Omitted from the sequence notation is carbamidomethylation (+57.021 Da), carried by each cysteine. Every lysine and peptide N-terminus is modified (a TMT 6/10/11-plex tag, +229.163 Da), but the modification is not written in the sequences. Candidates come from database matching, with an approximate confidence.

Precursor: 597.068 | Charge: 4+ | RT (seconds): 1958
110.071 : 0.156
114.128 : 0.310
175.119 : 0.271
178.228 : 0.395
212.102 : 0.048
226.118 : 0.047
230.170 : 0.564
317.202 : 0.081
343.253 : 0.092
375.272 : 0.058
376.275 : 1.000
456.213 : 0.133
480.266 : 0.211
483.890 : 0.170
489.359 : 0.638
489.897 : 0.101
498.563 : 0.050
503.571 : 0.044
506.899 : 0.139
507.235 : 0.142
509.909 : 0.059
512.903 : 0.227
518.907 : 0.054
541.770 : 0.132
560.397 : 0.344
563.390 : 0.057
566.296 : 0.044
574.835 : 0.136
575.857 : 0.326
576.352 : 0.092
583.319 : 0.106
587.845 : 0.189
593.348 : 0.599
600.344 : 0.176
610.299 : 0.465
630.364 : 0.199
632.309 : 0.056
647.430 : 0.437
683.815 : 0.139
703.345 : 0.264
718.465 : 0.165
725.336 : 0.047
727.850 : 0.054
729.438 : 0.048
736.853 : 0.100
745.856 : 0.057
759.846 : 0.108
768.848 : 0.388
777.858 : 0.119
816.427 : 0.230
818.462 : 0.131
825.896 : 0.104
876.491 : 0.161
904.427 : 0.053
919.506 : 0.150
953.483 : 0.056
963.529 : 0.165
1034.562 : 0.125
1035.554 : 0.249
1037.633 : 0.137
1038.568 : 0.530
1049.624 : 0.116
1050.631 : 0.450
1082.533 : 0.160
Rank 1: ESEGALHEHM[Oxidation]TSLASALK (confidence 0.99)
Modified residues: oxidation on M10; Molecular formula: C96[13C]8H171N25[15N]2O34S; Explained intensity: 46%; Backbone bonds with an ion: 14 of 17; Measured neutral mass: 2384.243 Da
Explained peaks:
  110.071 imm. H
  230.170 intact tag
  376.275 y1
  456.213 b10+++
  489.359 y2
  489.897 b11+++
  518.907 b12+++
  541.770 b8++
  560.397 y3
  574.835 y9-H2O++
  610.299 b9++
  632.309 b4
  647.430 y4
  683.815 b10++
  703.345 b5
  718.465 y5
  725.336 b11-H2O++
  768.848 b12-H2O++
  777.858 b12++
  816.427 b6
  904.427 b15-H2O++
  953.483 b7
  1082.533 b8

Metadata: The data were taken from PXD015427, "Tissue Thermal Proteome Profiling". Organism: Rattus norvegicus. Thermal proteome profiling is applied to tissues from animals dosed with the histone deacetylase inhibitor panobinostat, and to whole blood, to map proteome-wide thermal stability and organ-specific target and off-target engagement. Samples heated across a temperature range are multiplexed with TMT10 labels, so each run holds several temperature points. Heated tissue or blood lysates processed with modified SP3, trypsin digestion, TMT10 labelling; shotgun LC-MS/MS on Q Exactive and Orbitrap Fusion Lumos. The peptides result from digestion with trypsin. MS/MS fragmentation: HCD.